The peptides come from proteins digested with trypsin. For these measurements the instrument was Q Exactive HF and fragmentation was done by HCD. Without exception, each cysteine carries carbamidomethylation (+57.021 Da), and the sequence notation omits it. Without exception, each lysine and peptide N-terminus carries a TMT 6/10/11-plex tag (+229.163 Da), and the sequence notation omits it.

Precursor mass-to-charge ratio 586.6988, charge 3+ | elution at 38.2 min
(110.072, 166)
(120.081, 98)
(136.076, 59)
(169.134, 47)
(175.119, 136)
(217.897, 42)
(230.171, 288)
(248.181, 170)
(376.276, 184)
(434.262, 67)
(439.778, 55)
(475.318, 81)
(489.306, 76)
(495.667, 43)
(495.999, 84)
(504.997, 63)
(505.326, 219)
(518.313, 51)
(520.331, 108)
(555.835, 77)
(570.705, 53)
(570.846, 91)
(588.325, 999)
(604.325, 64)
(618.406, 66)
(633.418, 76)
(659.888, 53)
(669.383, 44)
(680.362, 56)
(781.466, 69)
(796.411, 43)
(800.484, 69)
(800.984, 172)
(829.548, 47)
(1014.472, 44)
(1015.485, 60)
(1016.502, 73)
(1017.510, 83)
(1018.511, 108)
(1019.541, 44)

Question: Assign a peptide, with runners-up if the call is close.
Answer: KFSGVYLEK, 0.99

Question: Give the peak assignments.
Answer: 120.081 imm. F | 136.076 imm. Y | 230.171 cleaved tag | 376.276 y(1) | 439.778 b(4)++ | 489.306 b(5)++ | 505.326 y(2) | 570.846 b(6)++ | 618.406 y(3) | 781.466 y(4)

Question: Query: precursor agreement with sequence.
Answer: A theoretical m/z of 586.6971 puts the error at +2.8 ppm.

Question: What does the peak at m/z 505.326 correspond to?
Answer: At m/z 505.326 the ion is y(2), which denotes the last 2 residues (EK), charge 1+.

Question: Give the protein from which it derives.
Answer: Similar to indolethylamine N-methyltransferase, isoform CRA_a (Inmt, A6K0X3), residues 211 to 219.